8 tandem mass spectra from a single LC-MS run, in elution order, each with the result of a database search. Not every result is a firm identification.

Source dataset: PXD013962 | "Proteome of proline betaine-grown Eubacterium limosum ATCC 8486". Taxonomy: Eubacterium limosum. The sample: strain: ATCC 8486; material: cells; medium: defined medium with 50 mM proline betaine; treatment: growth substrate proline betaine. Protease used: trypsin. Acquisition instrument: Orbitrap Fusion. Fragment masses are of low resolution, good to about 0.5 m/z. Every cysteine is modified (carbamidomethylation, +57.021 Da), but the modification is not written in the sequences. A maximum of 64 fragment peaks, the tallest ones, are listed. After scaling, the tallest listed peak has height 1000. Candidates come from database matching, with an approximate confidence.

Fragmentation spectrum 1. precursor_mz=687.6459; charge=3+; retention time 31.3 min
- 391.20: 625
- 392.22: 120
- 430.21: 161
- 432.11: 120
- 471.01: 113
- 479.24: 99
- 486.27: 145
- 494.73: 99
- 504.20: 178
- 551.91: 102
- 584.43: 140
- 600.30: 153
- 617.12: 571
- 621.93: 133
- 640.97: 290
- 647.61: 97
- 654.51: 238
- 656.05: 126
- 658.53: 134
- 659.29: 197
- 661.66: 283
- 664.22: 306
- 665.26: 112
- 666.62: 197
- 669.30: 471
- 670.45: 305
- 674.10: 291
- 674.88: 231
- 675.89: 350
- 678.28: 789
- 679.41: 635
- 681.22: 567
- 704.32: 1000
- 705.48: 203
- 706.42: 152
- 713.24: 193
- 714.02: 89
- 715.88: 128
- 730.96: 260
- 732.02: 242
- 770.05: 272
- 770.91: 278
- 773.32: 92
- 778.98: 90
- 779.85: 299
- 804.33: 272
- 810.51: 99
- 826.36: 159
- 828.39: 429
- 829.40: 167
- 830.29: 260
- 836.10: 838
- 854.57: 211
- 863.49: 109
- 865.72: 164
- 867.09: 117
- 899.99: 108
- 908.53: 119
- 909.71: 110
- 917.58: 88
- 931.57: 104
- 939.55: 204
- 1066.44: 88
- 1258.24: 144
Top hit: EDPEEDIEDGQVSILDEK via the M+1 peak (0.98)
From protein: DNA gyrase subunit A (gyrA, A0AAC9QRL4) | Taxon: Eubacterium limosum
Peaks accounted for:
- 391.20: 625 "y(3)"
- 392.22: 120 "y(3) isotope"
- 430.21: 161 "?"
- 432.11: 120 "?"
- 471.01: 113 "b(4)"
- 479.24: 99 "?"
- 486.27: 145 "?"
- 494.73: 99 "y(9)^2+"
- 504.20: 178 "y(4)"
- 551.91: 102 "?"
- 584.43: 140 "?"
- 600.30: 153 "b(5) or y(5)-NH3"
- 617.12: 571 "y(11)^2+ or y(5)"
- 621.93: 133 "?"
- 640.97: 290 "?"
- 647.61: 97 "?"
- 654.51: 238 "?"
- 656.05: 126 "?"
- 658.53: 134 "?"
- 659.29: 197 "?"
- 661.66: 283 "?"
- 664.22: 306 "?"
- 665.26: 112 "?"
- 666.62: 197 "?"
- 669.30: 471 "?"
- 670.45: 305 "?"
- 674.10: 291 "?"
- 674.88: 231 "?"
- 675.89: 350 "?"
- 678.28: 789 "?"
- 679.41: 635 "?"
- 681.22: 567 "prec-H2O^3+"
- 704.32: 1000 "y(6)"
- 705.48: 203 "y(6) isotope"
- 706.42: 152 "?"
- 713.24: 193 "?"
- 714.02: 89 "?"
- 715.88: 128 "?"
- 730.96: 260 "y(13)^2+"
- 732.02: 242 "?"
- 770.05: 272 "b(14)-H2O^2+"
- 770.91: 278 "?"
- 773.32: 92 "?"
- 778.98: 90 "b(14)^2+"
- 779.85: 299 "?"
- 804.33: 272 "?"
- 810.51: 99 "?"
- 826.36: 159 "?"
- 828.39: 429 "b(7)"
- 829.40: 167 "b(7) isotope"
- 830.29: 260 "?"
- 836.10: 838 "?"
- 854.57: 211 "?"
- 863.49: 109 "?"
- 865.72: 164 "?"
- 867.09: 117 "?"
- 899.99: 108 "?"
- 908.53: 119 "y(16)^2+"
- 909.71: 110 "?"
- 917.58: 88 "?"
- 931.57: 104 "y(8)"
- 939.55: 204 "?"
- 1066.44: 88 "?"
- 1258.24: 144 "?"

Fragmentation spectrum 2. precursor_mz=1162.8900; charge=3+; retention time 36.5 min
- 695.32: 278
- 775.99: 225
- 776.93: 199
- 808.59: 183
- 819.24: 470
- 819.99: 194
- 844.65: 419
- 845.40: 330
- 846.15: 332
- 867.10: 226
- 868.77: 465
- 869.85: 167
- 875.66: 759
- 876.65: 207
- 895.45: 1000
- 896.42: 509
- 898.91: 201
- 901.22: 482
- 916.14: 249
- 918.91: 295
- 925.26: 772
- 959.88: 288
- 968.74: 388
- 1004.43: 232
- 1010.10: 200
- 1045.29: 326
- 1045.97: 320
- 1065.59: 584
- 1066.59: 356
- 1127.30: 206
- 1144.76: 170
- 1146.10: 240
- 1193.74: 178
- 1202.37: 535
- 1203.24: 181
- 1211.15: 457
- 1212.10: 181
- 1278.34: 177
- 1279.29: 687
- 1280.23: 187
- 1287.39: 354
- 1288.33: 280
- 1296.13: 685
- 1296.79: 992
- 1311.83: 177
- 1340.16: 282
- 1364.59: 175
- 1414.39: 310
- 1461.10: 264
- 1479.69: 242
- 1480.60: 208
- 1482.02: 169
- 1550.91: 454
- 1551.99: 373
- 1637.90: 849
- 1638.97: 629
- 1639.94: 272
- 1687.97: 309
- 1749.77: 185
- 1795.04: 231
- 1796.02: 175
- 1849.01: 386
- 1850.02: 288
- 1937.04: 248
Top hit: GAVGEAFGHYFDIDGNVVSPSSTIGISIENYNR via the M+1 peak (0.70); else GAVGEAFGHYFDIDGN(deam)VVSPSSTIGISIENYNR (0.15); else anything else (0.15)
The extra dalton could be deamidation or an isotope peak.
Peaks accounted for, assuming the first:
- 695.32: 278 "y(5)"
- 775.99: 225 "y(14)^2+"
- 776.93: 199 "?"
- 808.59: 183 "y(6)"
- 819.24: 470 "?"
- 819.99: 194 "?"
- 844.65: 419 "?"
- 845.40: 330 "?"
- 846.15: 332 "?"
- 867.10: 226 "?"
- 868.77: 465 "y(16)^2+"
- 869.85: 167 "?"
- 875.66: 759 "b(17)^2+"
- 876.65: 207 "?"
- 895.45: 1000 "y(7)"
- 896.42: 509 "y(7) isotope"
- 898.91: 201 "?"
- 901.22: 482 "?"
- 916.14: 249 "b(18)-H2O^2+"
- 918.91: 295 "y(17)^2+"
- 925.26: 772 "b(18)^2+"
- 959.88: 288 "?"
- 968.74: 388 "b(19)^2+"
- 1004.43: 232 "y(19)^2+"
- 1010.10: 200 "?"
- 1045.29: 326 "?"
- 1045.97: 320 "?"
- 1065.59: 584 "y(9)"
- 1066.59: 356 "y(9) isotope"
- 1127.30: 206 "?"
- 1144.76: 170 "?"
- 1146.10: 240 "?"
- 1193.74: 178 "?"
- 1202.37: 535 "b(24)-H2O^2+"
- 1203.24: 181 "?"
- 1211.15: 457 "b(24)^2+"
- 1212.10: 181 "?"
- 1278.34: 177 "?"
- 1279.29: 687 "?"
- 1280.23: 187 "?"
- 1287.39: 354 "b(26)-H2O^2+"
- 1288.33: 280 "?"
- 1296.13: 685 "b(26)^2+"
- 1296.79: 992 "?"
- 1311.83: 177 "?"
- 1340.16: 282 "?"
- 1364.59: 175 "b(13)"
- 1414.39: 310 "?"
- 1461.10: 264 "b(29)^2+"
- 1479.69: 242 "b(14)"
- 1480.60: 208 "b(14) isotope"
- 1482.02: 169 "?"
- 1550.91: 454 "y(14)"
- 1551.99: 373 "y(14) isotope"
- 1637.90: 849 "y(15)"
- 1638.97: 629 "y(15) isotope"
- 1639.94: 272 "?"
- 1687.97: 309 "?"
- 1749.77: 185 "b(17)"
- 1795.04: 231 "?"
- 1796.02: 175 "?"
- 1849.01: 386 "b(18)"
- 1850.02: 288 "b(18) isotope"
- 1937.04: 248 "?"

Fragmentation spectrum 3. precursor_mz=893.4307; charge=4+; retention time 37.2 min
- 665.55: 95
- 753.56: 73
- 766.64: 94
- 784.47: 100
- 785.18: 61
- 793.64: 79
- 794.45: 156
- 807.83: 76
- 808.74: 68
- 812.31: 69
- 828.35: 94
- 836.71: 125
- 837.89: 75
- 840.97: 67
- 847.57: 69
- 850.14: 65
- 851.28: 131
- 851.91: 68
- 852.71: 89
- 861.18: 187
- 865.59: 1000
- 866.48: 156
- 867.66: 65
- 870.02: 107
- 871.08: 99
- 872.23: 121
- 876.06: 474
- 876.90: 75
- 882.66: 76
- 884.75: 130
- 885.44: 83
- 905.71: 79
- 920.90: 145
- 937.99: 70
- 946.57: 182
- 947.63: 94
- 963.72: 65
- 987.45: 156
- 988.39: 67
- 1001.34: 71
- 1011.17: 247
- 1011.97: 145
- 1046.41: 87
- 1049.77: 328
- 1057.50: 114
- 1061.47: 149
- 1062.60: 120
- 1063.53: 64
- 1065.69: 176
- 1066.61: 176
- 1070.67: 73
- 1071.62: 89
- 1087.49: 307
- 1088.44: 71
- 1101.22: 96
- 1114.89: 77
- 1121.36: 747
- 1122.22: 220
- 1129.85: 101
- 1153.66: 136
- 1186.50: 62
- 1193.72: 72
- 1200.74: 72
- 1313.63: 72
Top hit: LPTNDAAECEVIKEEVAGLSDHMN(deam)VEVMEIVK (0.95)
Error: -0.1 ppm | From protein: Electron transfer flavoprotein subunit alpha (B2M23_01170, A0A0U3GD27) | Taxon: Eubacterium limosum
Peaks accounted for:
- 665.55: 95 "?"
- 753.56: 73 "?"
- 766.64: 94 "y(13)^2+"
- 784.47: 100 "?"
- 785.18: 61 "?"
- 793.64: 79 "?"
- 794.45: 156 "b(8)-H2O"
- 807.83: 76 "?"
- 808.74: 68 "?"
- 812.31: 69 "b(8)"
- 828.35: 94 "?"
- 836.71: 125 "?"
- 837.89: 75 "?"
- 840.97: 67 "?"
- 847.57: 69 "y(7)"
- 850.14: 65 "?"
- 851.28: 131 "?"
- 851.91: 68 "?"
- 852.71: 89 "?"
- 861.18: 187 "?"
- 865.59: 1000 "?"
- 866.48: 156 "?"
- 867.66: 65 "?"
- 870.02: 107 "?"
- 871.08: 99 "?"
- 872.23: 121 "?"
- 876.06: 474 "b(24)^3+"
- 876.90: 75 "?"
- 882.66: 76 "?"
- 884.75: 130 "?"
- 885.44: 83 "?"
- 905.71: 79 "?"
- 920.90: 145 "?"
- 937.99: 70 "?"
- 946.57: 182 "y(8)"
- 947.63: 94 "y(8) isotope"
- 963.72: 65 "?"
- 987.45: 156 "y(26)^3+"
- 988.39: 67 "?"
- 1001.34: 71 "?"
- 1011.17: 247 "?"
- 1011.97: 145 "?"
- 1046.41: 87 "?"
- 1049.77: 328 "?"
- 1057.50: 114 "?"
- 1061.47: 149 "y(9)"
- 1062.60: 120 "y(9) isotope"
- 1063.53: 64 "?"
- 1065.69: 176 "y(19)^2+"
- 1066.61: 176 "?"
- 1070.67: 73 "?"
- 1071.62: 89 "?"
- 1087.49: 307 "y(29)^3+"
- 1088.44: 71 "?"
- 1101.22: 96 "?"
- 1114.89: 77 "?"
- 1121.36: 747 "b(21)^2+ or y(30)^3+"
- 1122.22: 220 "?"
- 1129.85: 101 "y(20)^2+"
- 1153.66: 136 "?"
- 1186.50: 62 "?"
- 1193.72: 72 "?"
- 1200.74: 72 "?"
- 1313.63: 72 "b(12)"

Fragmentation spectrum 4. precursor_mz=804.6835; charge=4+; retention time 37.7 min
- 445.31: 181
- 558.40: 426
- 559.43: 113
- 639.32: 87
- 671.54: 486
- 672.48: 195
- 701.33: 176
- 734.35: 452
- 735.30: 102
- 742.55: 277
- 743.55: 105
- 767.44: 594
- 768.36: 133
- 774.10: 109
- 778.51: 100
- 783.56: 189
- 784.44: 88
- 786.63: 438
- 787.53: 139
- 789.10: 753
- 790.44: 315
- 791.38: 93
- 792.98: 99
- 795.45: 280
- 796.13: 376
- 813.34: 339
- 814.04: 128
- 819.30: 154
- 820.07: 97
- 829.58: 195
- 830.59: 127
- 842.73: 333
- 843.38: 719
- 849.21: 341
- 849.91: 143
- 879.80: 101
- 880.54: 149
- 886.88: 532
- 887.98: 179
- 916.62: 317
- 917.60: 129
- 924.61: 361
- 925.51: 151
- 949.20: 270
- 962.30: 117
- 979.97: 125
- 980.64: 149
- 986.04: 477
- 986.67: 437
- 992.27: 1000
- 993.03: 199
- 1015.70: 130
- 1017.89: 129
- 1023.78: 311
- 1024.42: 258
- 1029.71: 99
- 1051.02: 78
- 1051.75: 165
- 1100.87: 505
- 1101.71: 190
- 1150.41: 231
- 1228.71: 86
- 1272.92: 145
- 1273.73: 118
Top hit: LQEALDIPVFHDDQHGTAIVVSSALINALK via the M+1 peak (0.98)
Peaks accounted for:
- 445.31: 181 "y(4)"
- 558.40: 426 "y(5)"
- 559.43: 113 "y(5) isotope"
- 639.32: 87 "?"
- 671.54: 486 "y(6)"
- 672.48: 195 "y(6) isotope"
- 701.33: 176 "b(19)^3+"
- 734.35: 452 "b(20)^3+"
- 735.30: 102 "?"
- 742.55: 277 "y(7)"
- 743.55: 105 "y(7) isotope"
- 767.44: 594 "b(21)^3+"
- 768.36: 133 "?"
- 774.10: 109 "?"
- 778.51: 100 "?"
- 783.56: 189 "b(7)"
- 784.44: 88 "b(7) isotope"
- 786.63: 438 "?"
- 787.53: 139 "?"
- 789.10: 753 "?"
- 790.44: 315 "?"
- 791.38: 93 "?"
- 792.98: 99 "?"
- 795.45: 280 "?"
- 796.13: 376 "b(22)^3+"
- 813.34: 339 "?"
- 814.04: 128 "?"
- 819.30: 154 "?"
- 820.07: 97 "?"
- 829.58: 195 "y(8)"
- 830.59: 127 "y(8) isotope"
- 842.73: 333 "?"
- 843.38: 719 "?"
- 849.21: 341 "b(24)^3+ or y(24)^3+"
- 849.91: 143 "?"
- 879.80: 101 "?"
- 880.54: 149 "b(8)"
- 886.88: 532 "b(25)^3+"
- 887.98: 179 "?"
- 916.62: 317 "y(9)"
- 917.60: 129 "y(9) isotope"
- 924.61: 361 "b(26)^3+"
- 925.51: 151 "?"
- 949.20: 270 "y(27)^3+"
- 962.30: 117 "?"
- 979.97: 125 "?"
- 980.64: 149 "?"
- 986.04: 477 "?"
- 986.67: 437 "?"
- 992.27: 1000 "y(28)^3+"
- 993.03: 199 "?"
- 1015.70: 130 "y(10)"
- 1017.89: 129 "?"
- 1023.78: 311 "b(29)^3+"
- 1024.42: 258 "?"
- 1029.71: 99 "?"
- 1051.02: 78 "b(19)^2+"
- 1051.75: 165 "?"
- 1100.87: 505 "b(20)^2+"
- 1101.71: 190 "?"
- 1150.41: 231 "b(21)^2+"
- 1228.71: 86 "?"
- 1272.92: 145 "b(24)^2+"
- 1273.73: 118 "?"

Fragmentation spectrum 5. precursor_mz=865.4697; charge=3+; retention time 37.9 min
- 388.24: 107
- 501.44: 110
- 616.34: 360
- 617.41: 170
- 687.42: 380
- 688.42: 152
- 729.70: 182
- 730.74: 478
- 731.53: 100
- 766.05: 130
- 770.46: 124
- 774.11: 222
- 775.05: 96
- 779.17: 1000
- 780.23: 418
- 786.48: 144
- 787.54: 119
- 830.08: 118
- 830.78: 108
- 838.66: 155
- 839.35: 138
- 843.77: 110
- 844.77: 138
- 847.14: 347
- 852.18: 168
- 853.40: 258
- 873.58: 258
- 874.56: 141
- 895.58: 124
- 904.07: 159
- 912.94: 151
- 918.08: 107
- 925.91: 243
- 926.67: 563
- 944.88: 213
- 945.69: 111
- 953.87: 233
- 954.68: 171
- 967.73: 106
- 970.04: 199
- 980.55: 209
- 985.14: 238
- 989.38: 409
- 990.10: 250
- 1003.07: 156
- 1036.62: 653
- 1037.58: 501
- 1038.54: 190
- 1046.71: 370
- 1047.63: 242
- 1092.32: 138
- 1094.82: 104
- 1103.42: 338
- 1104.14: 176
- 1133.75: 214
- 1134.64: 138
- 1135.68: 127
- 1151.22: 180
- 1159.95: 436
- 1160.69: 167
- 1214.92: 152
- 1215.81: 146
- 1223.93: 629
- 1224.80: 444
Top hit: GYAGLLDKDISPLNVYSVADILQK via the M+2 peak (0.98)
From protein: ATP-dependent 6-phosphofructokinase (pfkA, A0AAC9QW46) | Taxon: Eubacterium limosum
Peaks accounted for:
- 388.24: 107 "y(3)"
- 501.44: 110 "y(4)"
- 616.34: 360 "y(5)"
- 617.41: 170 "y(5) isotope"
- 687.42: 380 "y(6)"
- 688.42: 152 "y(6) isotope"
- 729.70: 182 "b(14)^2+"
- 730.74: 478 "y(13)^2+"
- 731.53: 100 "?"
- 766.05: 130 "?"
- 770.46: 124 "?"
- 774.11: 222 "y(14)^2+"
- 775.05: 96 "?"
- 779.17: 1000 "b(15)^2+"
- 780.23: 418 "?"
- 786.48: 144 "y(7)"
- 787.54: 119 "?"
- 830.08: 118 "?"
- 830.78: 108 "y(15)^2+"
- 838.66: 155 "?"
- 839.35: 138 "?"
- 843.77: 110 "?"
- 844.77: 138 "?"
- 847.14: 347 "?"
- 852.18: 168 "?"
- 853.40: 258 "?"
- 873.58: 258 "y(8)"
- 874.56: 141 "y(8) isotope"
- 895.58: 124 "?"
- 904.07: 159 "b(17)^2+"
- 912.94: 151 "?"
- 918.08: 107 "?"
- 925.91: 243 "?"
- 926.67: 563 "?"
- 944.88: 213 "?"
- 945.69: 111 "?"
- 953.87: 233 "b(18)^2+"
- 954.68: 171 "?"
- 967.73: 106 "?"
- 970.04: 199 "?"
- 980.55: 209 "?"
- 985.14: 238 "?"
- 989.38: 409 "b(19)^2+"
- 990.10: 250 "?"
- 1003.07: 156 "?"
- 1036.62: 653 "y(9)"
- 1037.58: 501 "y(9) isotope"
- 1038.54: 190 "?"
- 1046.71: 370 "b(20)^2+ or b(10)"
- 1047.63: 242 "?"
- 1092.32: 138 "?"
- 1094.82: 104 "?"
- 1103.42: 338 "b(21)^2+"
- 1104.14: 176 "?"
- 1133.75: 214 "b(11)"
- 1134.64: 138 "b(11) isotope"
- 1135.68: 127 "?"
- 1151.22: 180 "?"
- 1159.95: 436 "b(22)^2+"
- 1160.69: 167 "?"
- 1214.92: 152 "?"
- 1215.81: 146 "?"
- 1223.93: 629 "b(23)^2+"
- 1224.80: 444 "?"

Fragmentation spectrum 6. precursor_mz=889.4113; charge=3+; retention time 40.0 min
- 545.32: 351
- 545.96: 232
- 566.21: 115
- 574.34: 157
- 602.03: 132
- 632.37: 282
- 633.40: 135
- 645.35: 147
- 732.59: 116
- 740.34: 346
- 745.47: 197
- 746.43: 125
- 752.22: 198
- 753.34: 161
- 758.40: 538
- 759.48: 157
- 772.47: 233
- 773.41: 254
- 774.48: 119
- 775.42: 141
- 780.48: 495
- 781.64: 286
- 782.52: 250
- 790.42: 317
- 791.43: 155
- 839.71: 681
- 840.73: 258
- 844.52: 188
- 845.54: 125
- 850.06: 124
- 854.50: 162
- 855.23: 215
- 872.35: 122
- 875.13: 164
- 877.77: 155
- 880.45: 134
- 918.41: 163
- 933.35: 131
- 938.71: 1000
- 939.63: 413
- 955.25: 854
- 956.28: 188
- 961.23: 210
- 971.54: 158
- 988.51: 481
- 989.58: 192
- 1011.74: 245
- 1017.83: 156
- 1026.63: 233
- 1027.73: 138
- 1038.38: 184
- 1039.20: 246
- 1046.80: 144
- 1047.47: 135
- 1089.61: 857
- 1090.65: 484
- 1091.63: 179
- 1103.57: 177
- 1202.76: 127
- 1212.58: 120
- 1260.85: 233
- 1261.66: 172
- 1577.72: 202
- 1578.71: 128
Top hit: GGAECVALCDTN(deam)GGTLPMEIMEIVK (0.80); else anything else (0.20)
Peaks accounted for:
- 545.32: 351 "y(9)^2+"
- 545.96: 232 "?"
- 566.21: 115 "?"
- 574.34: 157 "b(6)"
- 602.03: 132 "y(10)^2+"
- 632.37: 282 "?"
- 633.40: 135 "?"
- 645.35: 147 "b(7)"
- 732.59: 116 "y(6) or b(15)^2+"
- 740.34: 346 "b(8)-H2O"
- 745.47: 197 "?"
- 746.43: 125 "?"
- 752.22: 198 "?"
- 753.34: 161 "?"
- 758.40: 538 "b(8)"
- 759.48: 157 "b(8) isotope"
- 772.47: 233 "?"
- 773.41: 254 "?"
- 774.48: 119 "?"
- 775.42: 141 "?"
- 780.48: 495 "b(16)-H2O^2+"
- 781.64: 286 "?"
- 782.52: 250 "?"
- 790.42: 317 "?"
- 791.43: 155 "?"
- 839.71: 681 "?"
- 840.73: 258 "?"
- 844.52: 188 "y(7)-NH3"
- 845.54: 125 "y(7)-NH3 isotope"
- 850.06: 124 "?"
- 854.50: 162 "?"
- 855.23: 215 "?"
- 872.35: 122 "?"
- 875.13: 164 "y(16)^2+"
- 877.77: 155 "?"
- 880.45: 134 "?"
- 918.41: 163 "b(9)"
- 933.35: 131 "?"
- 938.71: 1000 "?"
- 939.63: 413 "?"
- 955.25: 854 "y(17)^2+"
- 956.28: 188 "?"
- 961.23: 210 "?"
- 971.54: 158 "?"
- 988.51: 481 "?"
- 989.58: 192 "?"
- 1011.74: 245 "y(18)^2+"
- 1017.83: 156 "?"
- 1026.63: 233 "?"
- 1027.73: 138 "?"
- 1038.38: 184 "?"
- 1039.20: 246 "?"
- 1046.80: 144 "?"
- 1047.47: 135 "y(19)^2+"
- 1089.61: 857 "y(9)"
- 1090.65: 484 "y(9) isotope"
- 1091.63: 179 "?"
- 1103.57: 177 "?"
- 1202.76: 127 "y(10)"
- 1212.58: 120 "?"
- 1260.85: 233 "b(24)^2+"
- 1261.66: 172 "?"
- 1577.72: 202 "b(16)"
- 1578.71: 128 "b(16) isotope"

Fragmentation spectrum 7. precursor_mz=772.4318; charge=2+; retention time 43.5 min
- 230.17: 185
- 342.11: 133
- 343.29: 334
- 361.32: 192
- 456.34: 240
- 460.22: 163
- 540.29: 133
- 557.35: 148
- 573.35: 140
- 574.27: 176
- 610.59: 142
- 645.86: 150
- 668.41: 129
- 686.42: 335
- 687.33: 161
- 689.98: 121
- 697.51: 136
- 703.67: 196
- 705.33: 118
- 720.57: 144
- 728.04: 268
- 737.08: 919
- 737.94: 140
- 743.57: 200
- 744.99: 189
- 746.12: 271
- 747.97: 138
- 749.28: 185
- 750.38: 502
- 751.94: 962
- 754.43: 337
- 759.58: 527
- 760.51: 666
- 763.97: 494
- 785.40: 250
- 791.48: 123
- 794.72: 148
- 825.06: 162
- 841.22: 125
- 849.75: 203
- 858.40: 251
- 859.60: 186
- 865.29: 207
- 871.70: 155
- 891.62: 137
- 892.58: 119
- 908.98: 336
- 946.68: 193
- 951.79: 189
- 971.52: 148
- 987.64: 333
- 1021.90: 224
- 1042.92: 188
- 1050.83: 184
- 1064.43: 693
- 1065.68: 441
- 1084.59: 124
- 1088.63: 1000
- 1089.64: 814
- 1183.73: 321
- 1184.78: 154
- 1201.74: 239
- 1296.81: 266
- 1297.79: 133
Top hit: NN(deam)LITEVGELVLTK (0.60); else N(deam)NLITEVGELVLTK (0.35)
The fragments leave the site open.
Peaks accounted for, assuming the first:
- 230.17: 185 "b(2)"
- 342.11: 133 "?"
- 343.29: 334 "b(3)"
- 361.32: 192 "y(3)"
- 456.34: 240 "b(4)"
- 460.22: 163 "?"
- 540.29: 133 "b(5)-NH3"
- 557.35: 148 "b(5)"
- 573.35: 140 "y(5)"
- 574.27: 176 "?"
- 610.59: 142 "?"
- 645.86: 150 "?"
- 668.41: 129 "b(6)-H2O"
- 686.42: 335 "b(6)"
- 687.33: 161 "b(6) isotope"
- 689.98: 121 "?"
- 697.51: 136 "?"
- 703.67: 196 "?"
- 705.33: 118 "?"
- 720.57: 144 "?"
- 728.04: 268 "?"
- 737.08: 919 "?"
- 737.94: 140 "?"
- 743.57: 200 "?"
- 744.99: 189 "?"
- 746.12: 271 "?"
- 747.97: 138 "?"
- 749.28: 185 "?"
- 750.38: 502 "?"
- 751.94: 962 "?"
- 754.43: 337 "?"
- 759.58: 527 "y(7)"
- 760.51: 666 "?"
- 763.97: 494 "?"
- 785.40: 250 "b(7)"
- 791.48: 123 "?"
- 794.72: 148 "?"
- 825.06: 162 "?"
- 841.22: 125 "?"
- 849.75: 203 "?"
- 858.40: 251 "?"
- 859.60: 186 "?"
- 865.29: 207 "?"
- 871.70: 155 "?"
- 891.62: 137 "?"
- 892.58: 119 "?"
- 908.98: 336 "?"
- 946.68: 193 "?"
- 951.79: 189 "?"
- 971.52: 148 "b(9)"
- 987.64: 333 "y(9)"
- 1021.90: 224 "?"
- 1042.92: 188 "?"
- 1050.83: 184 "?"
- 1064.43: 693 "?"
- 1065.68: 441 "?"
- 1084.59: 124 "b(10)"
- 1088.63: 1000 "y(10)"
- 1089.64: 814 "y(10) isotope"
- 1183.73: 321 "b(11)"
- 1184.78: 154 "?"
- 1201.74: 239 "y(11)"
- 1296.81: 266 "b(12)"
- 1297.79: 133 "?"

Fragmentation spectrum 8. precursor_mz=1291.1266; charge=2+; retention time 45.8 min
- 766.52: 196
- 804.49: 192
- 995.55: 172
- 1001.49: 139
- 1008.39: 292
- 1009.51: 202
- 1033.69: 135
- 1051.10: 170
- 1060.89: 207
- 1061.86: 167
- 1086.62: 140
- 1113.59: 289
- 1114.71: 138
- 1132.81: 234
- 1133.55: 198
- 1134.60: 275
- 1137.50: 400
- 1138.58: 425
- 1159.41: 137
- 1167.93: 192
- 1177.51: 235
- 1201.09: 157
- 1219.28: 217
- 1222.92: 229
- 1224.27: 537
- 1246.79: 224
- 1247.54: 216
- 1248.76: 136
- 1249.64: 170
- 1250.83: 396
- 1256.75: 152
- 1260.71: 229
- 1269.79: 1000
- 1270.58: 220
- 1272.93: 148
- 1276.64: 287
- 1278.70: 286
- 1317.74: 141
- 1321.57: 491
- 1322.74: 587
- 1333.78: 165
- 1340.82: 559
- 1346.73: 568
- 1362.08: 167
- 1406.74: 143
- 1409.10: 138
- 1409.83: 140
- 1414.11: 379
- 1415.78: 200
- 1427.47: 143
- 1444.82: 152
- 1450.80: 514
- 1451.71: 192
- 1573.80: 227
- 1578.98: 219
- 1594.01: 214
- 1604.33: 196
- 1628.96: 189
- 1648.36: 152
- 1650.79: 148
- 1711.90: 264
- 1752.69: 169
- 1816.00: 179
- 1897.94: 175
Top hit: DLNGLTADAFIEALENQFDVEEK (0.85); else anything else (0.15)
Error: +6.0 ppm
Peaks accounted for:
- 766.52: 196 "y(6)"
- 804.49: 192 "?"
- 995.55: 172 "?"
- 1001.49: 139 "b(10)-NH3"
- 1008.39: 292 "y(8)"
- 1009.51: 202 "y(8) isotope"
- 1033.69: 135 "?"
- 1051.10: 170 "?"
- 1060.89: 207 "?"
- 1061.86: 167 "?"
- 1086.62: 140 "?"
- 1113.59: 289 "b(11)-H2O"
- 1114.71: 138 "b(11)-H2O isotope"
- 1132.81: 234 "?"
- 1133.55: 198 "?"
- 1134.60: 275 "?"
- 1137.50: 400 "y(9)"
- 1138.58: 425 "?"
- 1159.41: 137 "?"
- 1167.93: 192 "?"
- 1177.51: 235 "?"
- 1201.09: 157 "?"
- 1219.28: 217 "?"
- 1222.92: 229 "?"
- 1224.27: 537 "?"
- 1246.79: 224 "?"
- 1247.54: 216 "?"
- 1248.76: 136 "?"
- 1249.64: 170 "?"
- 1250.83: 396 "y(10)"
- 1256.75: 152 "?"
- 1260.71: 229 "b(12)"
- 1269.79: 1000 "?"
- 1270.58: 220 "?"
- 1272.93: 148 "?"
- 1276.64: 287 "?"
- 1278.70: 286 "?"
- 1317.74: 141 "?"
- 1321.57: 491 "y(11)"
- 1322.74: 587 "?"
- 1333.78: 165 "?"
- 1340.82: 559 "?"
- 1346.73: 568 "?"
- 1362.08: 167 "?"
- 1406.74: 143 "?"
- 1409.10: 138 "?"
- 1409.83: 140 "?"
- 1414.11: 379 "?"
- 1415.78: 200 "?"
- 1427.47: 143 "?"
- 1444.82: 152 "b(14)"
- 1450.80: 514 "y(12)"
- 1451.71: 192 "y(12) isotope"
- 1573.80: 227 "b(15)"
- 1578.98: 219 "?"
- 1594.01: 214 "?"
- 1604.33: 196 "?"
- 1628.96: 189 "?"
- 1648.36: 152 "?"
- 1650.79: 148 "?"
- 1711.90: 264 "?"
- 1752.69: 169 "?"
- 1816.00: 179 "b(17)"
- 1897.94: 175 "?"